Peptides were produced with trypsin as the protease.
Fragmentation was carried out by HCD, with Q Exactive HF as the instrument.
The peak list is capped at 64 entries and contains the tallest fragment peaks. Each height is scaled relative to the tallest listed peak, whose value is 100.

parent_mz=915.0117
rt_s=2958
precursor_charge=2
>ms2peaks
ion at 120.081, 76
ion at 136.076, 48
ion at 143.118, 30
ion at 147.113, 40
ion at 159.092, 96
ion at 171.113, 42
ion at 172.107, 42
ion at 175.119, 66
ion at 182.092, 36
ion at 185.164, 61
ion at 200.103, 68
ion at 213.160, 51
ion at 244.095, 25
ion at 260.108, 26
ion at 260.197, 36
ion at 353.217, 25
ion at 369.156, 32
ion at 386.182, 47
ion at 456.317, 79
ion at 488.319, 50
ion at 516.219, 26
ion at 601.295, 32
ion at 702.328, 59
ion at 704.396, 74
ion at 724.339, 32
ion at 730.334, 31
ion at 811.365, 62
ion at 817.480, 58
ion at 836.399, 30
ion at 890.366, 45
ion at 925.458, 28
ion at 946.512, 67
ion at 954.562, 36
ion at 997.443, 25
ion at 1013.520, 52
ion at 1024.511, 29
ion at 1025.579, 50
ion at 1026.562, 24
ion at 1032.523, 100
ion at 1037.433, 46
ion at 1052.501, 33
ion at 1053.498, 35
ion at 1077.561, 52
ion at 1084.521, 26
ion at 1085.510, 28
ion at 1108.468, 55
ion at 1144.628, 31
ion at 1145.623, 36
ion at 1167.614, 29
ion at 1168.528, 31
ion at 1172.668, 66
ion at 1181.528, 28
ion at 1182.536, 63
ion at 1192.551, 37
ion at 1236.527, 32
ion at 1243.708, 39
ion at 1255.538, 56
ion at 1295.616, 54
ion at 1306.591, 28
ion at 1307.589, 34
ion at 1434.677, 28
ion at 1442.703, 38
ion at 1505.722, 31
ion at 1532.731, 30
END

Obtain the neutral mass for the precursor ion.
Computed: 1828.009 Da. Method: (m/z − 1.00728) × 2.

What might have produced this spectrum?
VISASQAFAAQEGLPVLK
Match confidence: high

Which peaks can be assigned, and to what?
Imm-F 120.081, y1 147.113, a2 185.164, b2 213.160, y2 260.197, b4-H2O 353.217, y4 456.317, y9 954.562, y11 1172.668, y12 1243.708

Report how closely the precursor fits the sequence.
Calc. m/z 915.0120, error -0.3 ppm.

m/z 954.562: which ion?
The annotation at m/z 954.562 is y9, which stands for the last 9 residues (AQEGLPVLK), charge 1+.

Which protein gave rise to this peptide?
1-acylglycerol-3-phosphate O-acyltransferase 5 (AGPAT5, A0A3S5ZPU2), residues 184 to 201.

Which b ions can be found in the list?
b2.